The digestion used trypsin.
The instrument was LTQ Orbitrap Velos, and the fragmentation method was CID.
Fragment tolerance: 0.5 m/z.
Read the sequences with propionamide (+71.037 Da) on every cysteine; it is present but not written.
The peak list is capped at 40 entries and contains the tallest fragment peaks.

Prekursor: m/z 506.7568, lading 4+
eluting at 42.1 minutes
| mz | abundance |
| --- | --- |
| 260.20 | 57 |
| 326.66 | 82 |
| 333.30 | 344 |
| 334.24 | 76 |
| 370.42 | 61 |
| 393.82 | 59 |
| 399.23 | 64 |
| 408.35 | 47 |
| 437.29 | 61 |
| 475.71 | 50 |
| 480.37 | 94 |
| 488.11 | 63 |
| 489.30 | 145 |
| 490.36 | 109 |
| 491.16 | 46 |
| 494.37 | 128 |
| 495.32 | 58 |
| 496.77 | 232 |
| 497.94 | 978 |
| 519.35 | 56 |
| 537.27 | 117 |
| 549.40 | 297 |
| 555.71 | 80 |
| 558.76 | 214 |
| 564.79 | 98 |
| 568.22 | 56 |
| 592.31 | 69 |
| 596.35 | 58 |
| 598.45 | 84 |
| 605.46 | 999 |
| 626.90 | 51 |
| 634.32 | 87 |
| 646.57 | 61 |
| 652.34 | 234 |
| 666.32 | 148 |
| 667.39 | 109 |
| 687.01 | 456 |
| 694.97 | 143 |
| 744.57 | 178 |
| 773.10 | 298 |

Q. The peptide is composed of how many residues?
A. Length: 19 residues.

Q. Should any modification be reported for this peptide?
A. Negative.

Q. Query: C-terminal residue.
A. It is arginine (R).

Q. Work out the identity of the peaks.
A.
333.30,y3
480.37,y4
537.27,y5
652.34,y6
408.35,y7^2
370.42,b4
596.35,b6
605.46,b12^2
687.01,b13^2
744.57,b14^2
496.77,b14^3
773.10,b15^2
598.45,b17^3
519.35,y5-18
634.32,y6-18
489.30,b10-18^2
555.71,b11^2 or y10-18^2
564.79,y10^2 or b16^3

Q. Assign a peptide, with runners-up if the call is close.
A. KAGLPEDGKVDVYDGFTGR 0.99

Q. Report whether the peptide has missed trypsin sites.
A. 2 left uncut: after K1 and K9.

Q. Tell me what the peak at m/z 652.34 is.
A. The ion y6 gives the peak at m/z 652.34; it corresponds to the last 6 residues (DGFTGR), charge 1+.

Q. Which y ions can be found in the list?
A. y3, y4, y5, y6 and y7.